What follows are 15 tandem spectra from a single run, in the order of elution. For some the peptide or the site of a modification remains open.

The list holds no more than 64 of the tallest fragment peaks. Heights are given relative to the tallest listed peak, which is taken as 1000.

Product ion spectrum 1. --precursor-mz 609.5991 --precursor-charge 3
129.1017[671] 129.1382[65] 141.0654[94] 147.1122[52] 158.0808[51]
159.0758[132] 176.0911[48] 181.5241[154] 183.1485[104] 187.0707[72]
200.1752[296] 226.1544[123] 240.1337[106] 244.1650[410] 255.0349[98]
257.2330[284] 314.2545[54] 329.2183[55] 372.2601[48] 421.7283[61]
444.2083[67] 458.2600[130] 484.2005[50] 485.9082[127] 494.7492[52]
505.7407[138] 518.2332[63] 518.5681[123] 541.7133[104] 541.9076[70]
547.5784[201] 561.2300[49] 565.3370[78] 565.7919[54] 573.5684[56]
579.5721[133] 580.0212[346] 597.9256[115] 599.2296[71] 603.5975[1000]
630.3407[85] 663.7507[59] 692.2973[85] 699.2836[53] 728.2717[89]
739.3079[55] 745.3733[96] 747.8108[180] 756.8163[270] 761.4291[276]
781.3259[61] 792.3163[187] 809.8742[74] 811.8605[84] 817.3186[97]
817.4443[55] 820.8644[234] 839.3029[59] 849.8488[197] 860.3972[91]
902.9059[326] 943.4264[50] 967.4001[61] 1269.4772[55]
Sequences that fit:
* GEKEEEDKDDEEKPK plus a sodium ion in place of a proton (+21.982 Da), site not determined [highly likely]
What each peak is: 129.10 [y1-H2O], 147.11 [y1], 159.08 [a2], 187.07 [b2], 226.15 [y2-H2O], 244.17 [y2], 372.26 [y3], 444.21 [b4], 484.20 [b8++], 494.75 [y8++], 541.71 [b9++], 547.58 [y13+++], 599.23 [b10++], 603.60 [precursor-H2O+++], 630.34 [y5], 663.75 [b11++], 692.30 [y11++], 728.27 [b12++], 745.37 [y6], 747.81 [y12-H2O++], 756.82 [y12++], 792.32 [b13++], 811.86 [y13-H2O++], 820.86 [y13++], 839.30 [b7], 860.40 [y7], 967.40 [b8]

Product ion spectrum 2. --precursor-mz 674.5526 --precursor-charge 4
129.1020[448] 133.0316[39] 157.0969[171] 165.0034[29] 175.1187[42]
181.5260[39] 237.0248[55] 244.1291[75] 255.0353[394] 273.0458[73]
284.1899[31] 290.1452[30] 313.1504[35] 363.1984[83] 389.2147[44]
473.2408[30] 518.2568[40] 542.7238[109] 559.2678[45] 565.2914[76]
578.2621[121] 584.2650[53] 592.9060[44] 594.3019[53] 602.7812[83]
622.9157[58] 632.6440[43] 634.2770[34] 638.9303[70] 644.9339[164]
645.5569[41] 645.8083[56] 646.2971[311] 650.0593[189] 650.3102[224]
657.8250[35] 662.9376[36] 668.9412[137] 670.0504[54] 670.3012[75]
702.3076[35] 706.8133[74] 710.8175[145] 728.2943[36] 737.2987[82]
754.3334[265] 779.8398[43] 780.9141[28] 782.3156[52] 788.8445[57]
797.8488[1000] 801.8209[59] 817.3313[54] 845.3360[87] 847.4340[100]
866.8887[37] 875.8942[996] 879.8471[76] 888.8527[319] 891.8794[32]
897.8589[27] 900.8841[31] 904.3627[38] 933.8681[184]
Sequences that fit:
* GRKPKPERPPSSSSSDSDS[Phospho]DEVDR [more likely than not]
What each peak is: 175.12 [y1], 284.19 [b5++], 290.15 [y2], 389.21 [y3], 518.26 [y4], 565.29 [b16+++], 594.30 [b17+++], 632.64 [b18+++], 650.06 [precursor-H3PO4++++], 650.31 [precursor-H3PO4++++ isotope], 670.05 [precursor-H2O++++], 670.30 [precursor-NH3++++], 702.31 [y6-H3PO4], 780.91 [b15-H2O++], 817.33 [y7-H3PO4], 847.43 [b16++], 904.36 [y8-H3PO4]

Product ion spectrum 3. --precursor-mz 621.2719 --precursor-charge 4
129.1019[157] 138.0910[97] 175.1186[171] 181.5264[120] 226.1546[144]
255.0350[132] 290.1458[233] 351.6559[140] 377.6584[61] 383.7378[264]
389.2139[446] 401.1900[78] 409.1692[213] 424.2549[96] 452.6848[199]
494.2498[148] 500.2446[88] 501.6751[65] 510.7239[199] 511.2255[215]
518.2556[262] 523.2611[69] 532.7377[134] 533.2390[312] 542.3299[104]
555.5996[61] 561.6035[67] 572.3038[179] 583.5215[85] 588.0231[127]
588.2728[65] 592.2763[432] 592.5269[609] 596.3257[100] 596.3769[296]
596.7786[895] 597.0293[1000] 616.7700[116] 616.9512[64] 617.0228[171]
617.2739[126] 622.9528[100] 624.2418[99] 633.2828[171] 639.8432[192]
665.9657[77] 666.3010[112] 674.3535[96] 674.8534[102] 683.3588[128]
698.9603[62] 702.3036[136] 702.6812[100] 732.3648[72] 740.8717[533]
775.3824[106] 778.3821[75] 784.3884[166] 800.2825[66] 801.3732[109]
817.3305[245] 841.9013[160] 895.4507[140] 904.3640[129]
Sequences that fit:
* KPKPERPPSSSSSDSDS[Phospho]DEVDR [almost certain]
Matched intensity: 59%
Order not shown by the fragments: K1-P2, K3-S11
What each peak is: 175.12 [y1], 226.15 [b2], 290.15 [y2], 351.66 [y6-H3PO4++], 389.21 [y3], 409.17 [y7-H3PO4++], 452.68 [y8-H3PO4++], 494.25 [b14+++], 500.24 [y4-H2O], 501.68 [y8++], 518.26 [y4], 523.26 [b15+++], 561.60 [b16+++], 596.33 [b11++], 596.78 [precursor-H3PO4++++], 597.03 [precursor-H3PO4++++ isotope], 616.77 [precursor-H2O++++], 617.02 [precursor-H2O++++ isotope], 617.27 [b17+++], 633.28 [y5], 639.84 [b12++], 674.35 [b13-H2O++], 674.85 [b13-H2O++ isotope], 683.36 [b13++], 702.30 [y6-H3PO4], 732.36 [b14-NH3++], 740.87 [b14++], 775.38 [b15-H2O++], 784.39 [b15++], 800.28 [y6], 817.33 [y7-H3PO4], 841.90 [b16++], 904.36 [y8-H3PO4]

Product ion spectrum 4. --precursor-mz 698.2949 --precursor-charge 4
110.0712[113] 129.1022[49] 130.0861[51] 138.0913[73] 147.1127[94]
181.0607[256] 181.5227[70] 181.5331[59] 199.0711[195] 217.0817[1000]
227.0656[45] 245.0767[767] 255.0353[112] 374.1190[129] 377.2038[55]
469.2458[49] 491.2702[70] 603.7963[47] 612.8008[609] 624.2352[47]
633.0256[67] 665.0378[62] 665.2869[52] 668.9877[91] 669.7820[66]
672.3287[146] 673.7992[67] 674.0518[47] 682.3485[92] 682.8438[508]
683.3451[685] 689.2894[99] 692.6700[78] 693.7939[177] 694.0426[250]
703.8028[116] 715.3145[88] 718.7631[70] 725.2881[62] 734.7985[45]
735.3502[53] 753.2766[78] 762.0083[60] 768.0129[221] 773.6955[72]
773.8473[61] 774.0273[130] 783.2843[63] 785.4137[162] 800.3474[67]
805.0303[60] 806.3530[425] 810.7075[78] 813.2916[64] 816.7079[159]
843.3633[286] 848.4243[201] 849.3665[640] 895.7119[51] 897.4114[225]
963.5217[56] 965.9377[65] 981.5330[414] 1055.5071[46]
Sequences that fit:
* DEEDGENAHPYRNS[Phospho]DPVIGTHTEK [highly likely]
Matched intensity: 53%
Order not shown by the fragments: D1-E2, G5-A8, P10-D15, P16-V17, G19-H21, T22-E23
What each peak is: 110.07 [immonium H], 129.10 [y1-H2O], 130.09 [y1-NH3], 147.11 [y1], 217.08 [a2], 227.07 [b2-H2O], 245.08 [b2], 374.12 [b3], 377.20 [y3], 491.27 [y9++], 672.33 [y6], 673.80 [precursor-H3PO4++++], 674.05 [precursor-H3PO4++++ isotope], 693.79 [precursor-H2O++++], 694.04 [precursor-NH3++++], 768.01 [y20+++], 785.41 [y7], 806.35 [y21+++], 813.29 [int PYRNS[Phospho]D], 848.42 [y15-H3PO4++], 849.37 [y22+++], 897.41 [y15++], 963.52 [y9-H2O], 965.94 [y16++], 981.53 [y9]

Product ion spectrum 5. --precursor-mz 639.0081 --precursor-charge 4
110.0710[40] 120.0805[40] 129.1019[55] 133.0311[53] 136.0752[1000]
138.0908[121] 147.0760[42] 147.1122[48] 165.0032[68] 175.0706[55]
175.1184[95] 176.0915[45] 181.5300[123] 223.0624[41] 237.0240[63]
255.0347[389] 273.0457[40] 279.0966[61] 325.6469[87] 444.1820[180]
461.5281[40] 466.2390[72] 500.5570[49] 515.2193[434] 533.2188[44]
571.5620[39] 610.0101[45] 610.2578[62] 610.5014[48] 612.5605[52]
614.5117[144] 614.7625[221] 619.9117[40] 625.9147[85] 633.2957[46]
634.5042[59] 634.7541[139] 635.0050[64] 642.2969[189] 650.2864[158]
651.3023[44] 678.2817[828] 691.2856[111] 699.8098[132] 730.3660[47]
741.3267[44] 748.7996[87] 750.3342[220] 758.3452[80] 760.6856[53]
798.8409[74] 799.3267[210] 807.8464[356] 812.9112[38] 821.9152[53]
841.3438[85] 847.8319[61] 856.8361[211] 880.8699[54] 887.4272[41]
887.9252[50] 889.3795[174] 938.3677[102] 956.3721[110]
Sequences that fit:
* DRGDAYYDTDYRHS[Phospho]YEYQR [almost certain]
Matched intensity: 73%
Order not shown by the fragments: D1-D4, Y11-S14, Y15-E16, Y17-Q18
What each peak is: 110.07 [immonium H], 136.08 [immonium Y], 175.12 [y1], 279.10 [int YD], 444.18 [b4], 466.24 [y3], 515.22 [b5], 533.22 [y11+++], 571.56 [y12+++], 614.51 [precursor-H3PO4++++], 614.76 [precursor-H3PO4++++ isotope], 625.91 [y13+++], 634.50 [precursor-H2O++++], 634.75 [precursor-NH3++++], 635.01 [precursor-NH3++++ isotope], 642.30 [y9-H3PO4++], 650.29 [a6], 678.28 [b6], 691.29 [y9++], 699.81 [y10-H3PO4++], 748.80 [y10++], 750.33 [y11-H3PO4++], 758.35 [y5], 799.33 [y11++], 807.85 [y12-H3PO4++], 841.34 [b7], 847.83 [y12-H2O++], 856.84 [y12++], 889.38 [y13-H3PO4++], 938.37 [y13++], 956.37 [b8]

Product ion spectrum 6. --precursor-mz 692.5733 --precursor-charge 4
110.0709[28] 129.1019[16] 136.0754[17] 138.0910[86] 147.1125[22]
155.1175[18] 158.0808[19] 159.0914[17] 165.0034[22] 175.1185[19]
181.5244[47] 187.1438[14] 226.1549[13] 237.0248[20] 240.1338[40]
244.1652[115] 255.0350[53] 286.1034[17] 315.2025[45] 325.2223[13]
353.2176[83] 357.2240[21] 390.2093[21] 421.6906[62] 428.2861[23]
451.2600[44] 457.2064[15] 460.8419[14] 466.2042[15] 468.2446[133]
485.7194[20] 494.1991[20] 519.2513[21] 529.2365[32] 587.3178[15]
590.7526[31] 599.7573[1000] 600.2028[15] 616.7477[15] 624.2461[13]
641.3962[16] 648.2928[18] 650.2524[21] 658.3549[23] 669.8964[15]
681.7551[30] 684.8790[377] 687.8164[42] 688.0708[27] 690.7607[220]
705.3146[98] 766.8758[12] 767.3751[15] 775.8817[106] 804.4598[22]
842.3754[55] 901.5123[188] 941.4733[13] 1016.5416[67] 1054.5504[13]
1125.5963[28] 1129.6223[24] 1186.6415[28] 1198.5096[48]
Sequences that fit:
* LLGRS[Phospho]RPQLGRPMS[Phospho]SGAHGEEGSAR isolated at M+1 [more likely than not]
* LLGRS[Phospho]RPQLGRPMSS[Phospho]GAHGEEGSAR isolated at M+1 [less likely]
* LLGRSRPQLGRPMS[Phospho]S[Phospho]GAHGEEGSAR isolated at M+1 [less likely]
Positional isomers that this scan does not fully resolve.
What each peak is for the first candidate: 110.07 [immonium H], 175.12 [y1], 390.21 [y4], 421.69 [y8++], 457.21 [y9++], 485.72 [y10++], 519.25 [y5], 529.24 [y11++], 648.29 [y6], 687.82 [precursor-H2O++++], 688.07 [precursor-NH3++++], 705.31 [y7], 842.38 [y8]

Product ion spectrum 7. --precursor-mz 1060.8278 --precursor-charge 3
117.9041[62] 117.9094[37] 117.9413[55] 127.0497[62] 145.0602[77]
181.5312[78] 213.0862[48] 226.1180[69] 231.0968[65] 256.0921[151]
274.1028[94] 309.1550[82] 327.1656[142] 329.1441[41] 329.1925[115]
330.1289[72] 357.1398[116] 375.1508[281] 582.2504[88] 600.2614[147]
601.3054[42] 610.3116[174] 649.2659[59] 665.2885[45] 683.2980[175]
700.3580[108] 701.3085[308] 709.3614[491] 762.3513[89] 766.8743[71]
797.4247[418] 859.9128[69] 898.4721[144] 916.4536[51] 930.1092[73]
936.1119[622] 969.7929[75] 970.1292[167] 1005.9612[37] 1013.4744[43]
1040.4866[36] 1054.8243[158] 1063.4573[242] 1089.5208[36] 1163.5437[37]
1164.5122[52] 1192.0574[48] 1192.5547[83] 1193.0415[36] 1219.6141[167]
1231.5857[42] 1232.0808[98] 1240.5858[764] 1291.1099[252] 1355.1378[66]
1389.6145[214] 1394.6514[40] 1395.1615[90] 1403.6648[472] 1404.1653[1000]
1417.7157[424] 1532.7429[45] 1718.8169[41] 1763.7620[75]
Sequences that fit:
* AKGSET[Phospho]PGATPGSKIWDPTPSHTPAGAATPGR [about even]
* AKGSETPGAT[Phospho]PGSKIWDPTPSHTPAGAATPGR [less likely]
* AKGS[Phospho]ETPGATPGSKIWDPTPSHTPAGAATPGR [less likely]
* AKGSETPGATPGS[Phospho]KIWDPTPSHTPAGAATPGR [less likely]
Positional isomers that this scan does not fully resolve.
What each peak is for the first candidate: 226.12 [int PGA], 256.09 [int GSE-H2O], 274.10 [int GSE], 327.17 [b4-NH3], 329.19 [y3], 601.31 [y13-H2O++], 610.31 [y13++], 700.36 [y15-H2O++], 709.36 [y15++], 766.87 [y16++], 797.42 [y9], 859.91 [y17++], 898.47 [y10], 916.45 [y18++], 1192.55 [b23++], 1219.61 [y13], 1417.72 [y15], 1532.74 [y16], 1718.82 [y17]

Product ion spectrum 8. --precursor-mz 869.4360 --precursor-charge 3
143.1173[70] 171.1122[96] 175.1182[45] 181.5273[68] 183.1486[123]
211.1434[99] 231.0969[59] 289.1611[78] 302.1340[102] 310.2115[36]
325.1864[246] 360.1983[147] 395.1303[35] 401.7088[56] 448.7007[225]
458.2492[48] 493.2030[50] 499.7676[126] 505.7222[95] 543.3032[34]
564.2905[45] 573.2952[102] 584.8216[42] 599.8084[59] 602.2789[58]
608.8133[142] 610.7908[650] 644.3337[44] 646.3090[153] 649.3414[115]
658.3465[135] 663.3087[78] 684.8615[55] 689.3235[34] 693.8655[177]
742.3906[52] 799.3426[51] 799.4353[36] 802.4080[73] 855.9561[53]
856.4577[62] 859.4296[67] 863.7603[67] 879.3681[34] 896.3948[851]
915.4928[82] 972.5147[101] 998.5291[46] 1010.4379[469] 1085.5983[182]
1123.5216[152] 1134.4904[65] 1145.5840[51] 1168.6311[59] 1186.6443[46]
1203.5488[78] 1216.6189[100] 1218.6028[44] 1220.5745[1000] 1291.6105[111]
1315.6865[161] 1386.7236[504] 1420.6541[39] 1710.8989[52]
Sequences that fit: none found

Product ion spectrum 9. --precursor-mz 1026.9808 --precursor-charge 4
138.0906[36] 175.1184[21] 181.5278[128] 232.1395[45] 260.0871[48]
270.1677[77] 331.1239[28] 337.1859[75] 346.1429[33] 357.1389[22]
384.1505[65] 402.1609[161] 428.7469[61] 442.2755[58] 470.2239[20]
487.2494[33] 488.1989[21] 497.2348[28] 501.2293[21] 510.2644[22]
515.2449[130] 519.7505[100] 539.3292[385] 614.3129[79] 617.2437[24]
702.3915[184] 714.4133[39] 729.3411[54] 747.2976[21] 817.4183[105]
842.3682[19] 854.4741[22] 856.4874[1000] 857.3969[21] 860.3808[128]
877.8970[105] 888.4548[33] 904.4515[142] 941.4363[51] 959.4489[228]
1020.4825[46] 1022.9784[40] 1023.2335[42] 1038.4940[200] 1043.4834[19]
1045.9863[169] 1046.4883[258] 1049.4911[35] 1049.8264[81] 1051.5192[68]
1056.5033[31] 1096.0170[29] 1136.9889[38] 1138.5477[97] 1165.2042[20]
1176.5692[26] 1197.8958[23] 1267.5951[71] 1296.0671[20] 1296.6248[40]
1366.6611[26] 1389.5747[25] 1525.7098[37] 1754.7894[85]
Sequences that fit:
* LEDGPKFLKS[Phospho]GDAAIVDMVPGKPMC[Carbamidomethyl]VESFSDYPPLGR isolated at M+2 [highly likely]
Matched intensity: 29%
Order not shown by the fragments: L1-P5, K6-K22, P23-C25, P34-L35
What each peak is: 175.12 [y1], 232.14 [y2], 270.17 [y5++], 346.14 [int VDM], 442.28 [y4], 488.20 [int PMC[Carbamidomethyl]V], 539.33 [y5], 617.24 [int PMC[Carbamidomethyl]VE], 702.39 [y6], 817.42 [y7], 877.90 [y15++], 904.45 [y8], 1051.52 [y9], 1138.55 [y10], 1197.90 [y32+++], 1267.60 [y11], 1366.66 [y12], 1754.79 [y15]

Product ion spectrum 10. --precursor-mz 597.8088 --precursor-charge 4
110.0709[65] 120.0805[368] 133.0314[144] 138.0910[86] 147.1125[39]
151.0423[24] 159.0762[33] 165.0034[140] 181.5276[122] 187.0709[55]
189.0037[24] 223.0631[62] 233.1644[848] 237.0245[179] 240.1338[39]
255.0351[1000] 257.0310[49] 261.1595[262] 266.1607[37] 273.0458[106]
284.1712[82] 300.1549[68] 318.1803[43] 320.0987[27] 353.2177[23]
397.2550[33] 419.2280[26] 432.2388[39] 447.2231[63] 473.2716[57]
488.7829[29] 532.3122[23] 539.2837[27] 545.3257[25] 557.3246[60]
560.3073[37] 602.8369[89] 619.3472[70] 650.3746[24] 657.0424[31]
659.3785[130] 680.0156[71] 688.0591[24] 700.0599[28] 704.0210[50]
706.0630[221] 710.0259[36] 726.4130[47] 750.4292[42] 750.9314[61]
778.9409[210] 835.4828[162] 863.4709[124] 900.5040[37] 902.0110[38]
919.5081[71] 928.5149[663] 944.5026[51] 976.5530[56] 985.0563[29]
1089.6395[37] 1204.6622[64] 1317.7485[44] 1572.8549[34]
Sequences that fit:
* LYDLNHNEIGELIRMPKM[Oxidation]GK isolated at M+1 [less likely]
* LYDLNHNEIGELIRM[Oxidation]PKMGK isolated at M+1 [less likely]
Positional isomers that this scan does not fully resolve.
What each peak is for the first candidate: 110.07 [immonium H], 147.11 [y1], 240.13 [y4++], 432.24 [y7++], 488.78 [y8++], 545.33 [y9++], 750.43 [y13-H2O++], 750.93 [y13-H2O++ isotope], 863.47 [y7], 976.55 [y8], 1089.64 [y9]

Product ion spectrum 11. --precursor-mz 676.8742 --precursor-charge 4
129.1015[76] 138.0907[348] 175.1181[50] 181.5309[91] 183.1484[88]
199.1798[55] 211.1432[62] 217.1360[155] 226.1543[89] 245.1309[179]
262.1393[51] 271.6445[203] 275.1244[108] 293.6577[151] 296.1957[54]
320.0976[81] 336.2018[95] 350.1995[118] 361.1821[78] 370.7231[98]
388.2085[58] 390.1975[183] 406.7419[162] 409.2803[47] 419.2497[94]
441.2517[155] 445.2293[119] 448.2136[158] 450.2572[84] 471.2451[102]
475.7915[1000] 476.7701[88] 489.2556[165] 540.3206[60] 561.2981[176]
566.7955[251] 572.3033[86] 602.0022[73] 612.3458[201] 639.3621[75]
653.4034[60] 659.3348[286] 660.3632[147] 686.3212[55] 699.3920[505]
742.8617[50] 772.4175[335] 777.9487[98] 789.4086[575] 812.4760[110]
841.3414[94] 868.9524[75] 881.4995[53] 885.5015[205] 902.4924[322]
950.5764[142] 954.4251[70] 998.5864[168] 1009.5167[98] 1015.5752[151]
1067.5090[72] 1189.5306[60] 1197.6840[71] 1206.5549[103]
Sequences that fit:
* HHITPLLSAVYEGHVSC[Carbamidomethyl]VKLLLSK isolated at M+3 [about even]
What each peak is: 129.10 [y1-H2O], 245.13 [b4++], 275.12 [b2], 293.66 [b5++], 350.20 [b6++], 388.21 [b3], 406.74 [b7++], 441.25 [b8-H2O++], 450.26 [b8++], 471.25 [b4-H2O], 476.77 [b9-H2O++], 489.26 [b4], 699.39 [b6], 812.48 [b7], 881.50 [b8-H2O]

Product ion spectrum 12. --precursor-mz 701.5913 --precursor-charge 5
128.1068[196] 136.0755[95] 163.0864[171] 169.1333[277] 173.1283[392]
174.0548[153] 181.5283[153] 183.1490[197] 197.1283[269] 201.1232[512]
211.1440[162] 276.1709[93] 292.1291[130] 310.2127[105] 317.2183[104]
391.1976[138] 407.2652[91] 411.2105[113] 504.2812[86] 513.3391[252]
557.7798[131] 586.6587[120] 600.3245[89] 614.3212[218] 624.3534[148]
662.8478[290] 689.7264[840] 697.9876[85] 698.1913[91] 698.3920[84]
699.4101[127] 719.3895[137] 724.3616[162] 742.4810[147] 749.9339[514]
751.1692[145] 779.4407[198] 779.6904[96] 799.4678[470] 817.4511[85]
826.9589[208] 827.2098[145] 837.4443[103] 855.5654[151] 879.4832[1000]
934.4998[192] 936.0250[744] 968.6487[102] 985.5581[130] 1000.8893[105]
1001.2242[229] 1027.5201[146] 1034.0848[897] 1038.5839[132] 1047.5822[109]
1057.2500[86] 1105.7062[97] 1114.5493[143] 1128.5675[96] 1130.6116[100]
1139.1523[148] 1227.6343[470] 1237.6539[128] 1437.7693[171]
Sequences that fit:
* VTW[Trp->Kynurenin]LAETTHALPIPVIC[Carbamidomethyl]VTYEHLITKPVLGK [highly likely]
Matched intensity: 79%
Order not shown by the fragments: V1-T2, A5-A10, Y20-E21, T25-K26, P27-V28, L29-K31
What each peak is: 136.08 [immonium Y], 169.13 [int PV-CO], 173.13 [a2], 183.15 [int LP-CO], 197.13 [int PV], 201.12 [b2], 211.14 [int LP], 292.13 [int TW[Trp->Kynurenin]], 310.21 [int IPV], 317.22 [y3], 391.20 [b3], 407.27 [int PIPV], 504.28 [b4], 513.34 [y5], 557.78 [b10++], 586.66 [y15+++], 614.32 [b11++], 624.35 [y16+++], 662.85 [b12++], 689.73 [y18+++], 697.99 [precursor-H2O^5], 698.19 [precursor-NH3^5], 698.39 [precursor-NH3^5 isotope], 699.41 [y12++], 719.39 [b13++], 742.48 [y7], 749.93 [y13++], 799.47 [y14++], 817.45 [b15++], 855.57 [y8], 879.48 [y15++], 936.03 [y16++], 968.65 [y9], 985.56 [y17++], 1000.89 [y27+++], 1001.22 [y27+++ isotope], 1034.08 [y18++], 1038.58 [y28+++], 1105.71 [y10], 1114.55 [b10], 1139.15 [y20++], 1227.63 [b11], 1437.77 [b13]

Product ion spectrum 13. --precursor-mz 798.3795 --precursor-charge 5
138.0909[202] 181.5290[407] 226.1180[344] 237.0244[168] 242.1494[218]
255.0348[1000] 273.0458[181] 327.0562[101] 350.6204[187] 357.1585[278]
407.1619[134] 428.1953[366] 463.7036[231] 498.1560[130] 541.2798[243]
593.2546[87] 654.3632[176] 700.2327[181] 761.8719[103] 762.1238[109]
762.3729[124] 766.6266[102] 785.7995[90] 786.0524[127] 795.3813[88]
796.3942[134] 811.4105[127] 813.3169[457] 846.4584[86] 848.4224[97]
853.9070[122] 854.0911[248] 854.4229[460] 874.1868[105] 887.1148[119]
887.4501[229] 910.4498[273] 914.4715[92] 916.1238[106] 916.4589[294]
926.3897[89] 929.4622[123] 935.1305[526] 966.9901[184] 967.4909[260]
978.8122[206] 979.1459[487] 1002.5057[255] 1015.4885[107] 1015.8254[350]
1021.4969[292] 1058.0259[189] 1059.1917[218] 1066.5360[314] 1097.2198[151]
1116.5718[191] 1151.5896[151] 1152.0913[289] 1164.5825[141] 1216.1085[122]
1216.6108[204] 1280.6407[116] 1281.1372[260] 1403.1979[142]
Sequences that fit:
* DRKMALIQM[Oxidation]GS[Phospho]VEEAVQALIDLHNHDLGENHHLR isolated at M+2 [about even]
* DRKM[Oxidation]ALIQMGS[Phospho]VEEAVQALIDLHNHDLGENHHLR isolated at M+2 [less likely]
* DRKM[Oxidation]ALIQ[Deamidated]MGS[Phospho]VEEAVQALIDLHNHDLGENHHLR isolated at M+1 [less likely]
What each peak is for the first candidate: 796.39 [y13++], 853.91 [y14++], 854.09 [y22+++], 854.42 [y22+++ isotope], 887.11 [y23+++], 887.45 [y23+++ isotope], 910.45 [y15++], 966.99 [y16++], 967.49 [y16++ isotope], 1002.51 [y17++], 1058.03 [y18-NH3++], 1066.54 [y18++], 1151.59 [y20++], 1152.09 [y20++ isotope], 1216.11 [y21++], 1216.61 [y21++ isotope], 1280.64 [y22++], 1281.14 [y22++ isotope]

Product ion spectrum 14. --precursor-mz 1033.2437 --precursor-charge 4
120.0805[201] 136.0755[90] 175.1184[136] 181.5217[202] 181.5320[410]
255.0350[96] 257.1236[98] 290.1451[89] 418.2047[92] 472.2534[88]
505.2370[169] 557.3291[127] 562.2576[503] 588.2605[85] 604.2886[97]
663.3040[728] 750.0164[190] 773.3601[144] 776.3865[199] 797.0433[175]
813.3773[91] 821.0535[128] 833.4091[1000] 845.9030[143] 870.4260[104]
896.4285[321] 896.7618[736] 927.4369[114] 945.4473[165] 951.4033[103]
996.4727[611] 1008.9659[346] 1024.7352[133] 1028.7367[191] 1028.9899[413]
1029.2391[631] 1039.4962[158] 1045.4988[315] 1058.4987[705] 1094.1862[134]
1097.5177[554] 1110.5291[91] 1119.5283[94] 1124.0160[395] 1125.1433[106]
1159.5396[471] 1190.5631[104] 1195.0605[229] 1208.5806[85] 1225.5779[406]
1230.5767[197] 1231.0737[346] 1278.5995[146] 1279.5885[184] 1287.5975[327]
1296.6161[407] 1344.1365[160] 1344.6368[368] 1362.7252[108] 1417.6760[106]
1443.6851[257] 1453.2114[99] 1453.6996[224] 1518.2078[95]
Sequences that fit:
* C[Pyro-carbamidomethyl]PHPLTFDVNNPLHLDYVMAAANLFAQTYGLTGSQDR [more likely than not]
What each peak is: 120.08 [immonium F], 136.08 [immonium Y], 175.12 [y1], 257.12 [int AAN], 290.15 [y2], 418.20 [y3], 505.24 [y4], 562.26 [y5], 588.26 [b5], 604.29 [y11-H2O++], 663.30 [y6], 773.36 [b20+++], 776.39 [y7], 797.04 [b21+++], 813.38 [b14++], 833.41 [y8], 896.43 [b24+++], 896.76 [b24+++ isotope], 927.44 [b16++], 945.45 [b25+++], 951.40 [b8], 996.47 [y9], 1008.97 [b17++], 1028.74 [precursor-H2O++++], 1028.99 [precursor-NH3++++], 1029.24 [precursor-NH3++++ isotope], 1045.50 [b28+++], 1058.50 [b18++], 1097.52 [y10], 1124.02 [b19++], 1159.54 [b20++], 1195.06 [b21++], 1225.58 [y11], 1230.58 [b22++], 1231.07 [b22++ isotope], 1278.60 [y12-H2O], 1279.59 [y12-NH3], 1287.60 [b23++], 1296.62 [y12], 1344.14 [b24++], 1344.64 [b24++ isotope], 1417.68 [b25++], 1443.69 [y13]

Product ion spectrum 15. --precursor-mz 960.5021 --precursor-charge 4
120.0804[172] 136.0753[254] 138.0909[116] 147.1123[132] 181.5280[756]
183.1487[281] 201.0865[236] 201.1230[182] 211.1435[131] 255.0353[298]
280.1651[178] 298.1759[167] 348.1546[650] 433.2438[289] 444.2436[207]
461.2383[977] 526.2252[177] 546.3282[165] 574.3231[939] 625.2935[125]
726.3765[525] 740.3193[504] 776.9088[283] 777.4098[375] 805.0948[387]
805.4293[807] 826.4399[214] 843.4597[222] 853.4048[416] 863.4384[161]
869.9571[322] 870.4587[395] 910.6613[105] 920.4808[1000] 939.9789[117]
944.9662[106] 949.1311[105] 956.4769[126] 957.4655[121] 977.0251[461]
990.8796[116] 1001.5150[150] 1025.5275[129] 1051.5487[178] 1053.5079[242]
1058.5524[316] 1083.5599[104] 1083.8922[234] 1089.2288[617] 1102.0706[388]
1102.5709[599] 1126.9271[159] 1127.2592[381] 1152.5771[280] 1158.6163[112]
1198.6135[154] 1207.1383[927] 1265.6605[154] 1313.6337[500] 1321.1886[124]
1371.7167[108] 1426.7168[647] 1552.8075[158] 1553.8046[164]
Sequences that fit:
* AEFILPNGQEVDLPISYLTSVSSLIVW[Trp->Kynurenin]HPANPAEK [highly likely]
Matched intensity: 80%
Order not shown by the fragments: A1-E2, P6-V11, S22-L24, P29-N31, P32-E34
What each peak is: 120.08 [immonium F], 136.08 [immonium Y], 147.11 [y1], 183.15 [int LP-CO], 201.09 [b2], 201.12 [int IS], 211.14 [int LP], 280.17 [int PIS-H2O], 298.18 [int PIS], 348.15 [b3], 433.24 [a4], 444.24 [y4], 461.24 [b4], 526.23 [int PNGQE], 546.33 [a5], 574.32 [b5], 625.29 [int PNGQEV], 726.38 [y7], 776.91 [y14++], 777.41 [y14++ isotope], 805.09 [y22+++], 805.43 [y22+++ isotope], 826.44 [y15++], 863.44 [y8], 869.96 [y16++], 870.46 [y16++ isotope], 920.48 [y17++], 977.03 [y18++], 1053.51 [y9], 1058.55 [y19++], 1089.23 [y30+++], 1102.07 [y20++], 1102.57 [y20++ isotope], 1126.93 [y31+++], 1127.26 [y31+++ isotope], 1152.58 [y10], 1158.62 [y21++], 1198.61 [b11], 1207.14 [y22++], 1265.66 [y11], 1313.63 [b12], 1321.19 [y24++], 1426.72 [b13], 1552.81 [y14], 1553.80 [y14 isotope]

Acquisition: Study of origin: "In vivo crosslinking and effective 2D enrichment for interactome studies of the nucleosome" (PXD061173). Organism: Homo sapiens. Sample details: strain: K562; material: whole cells; treatment: in vivo crosslinking with DSBSO; dose: 2 mM DSBSO; extract: DBCO bead affinity enrichment of crosslinked peptides, size exclusion fractionation; fraction: SEC fraction 9. The protease used was trypsin. Tandem mass spectra were obtained on Orbitrap Eclipse by means of HCD fragmentation.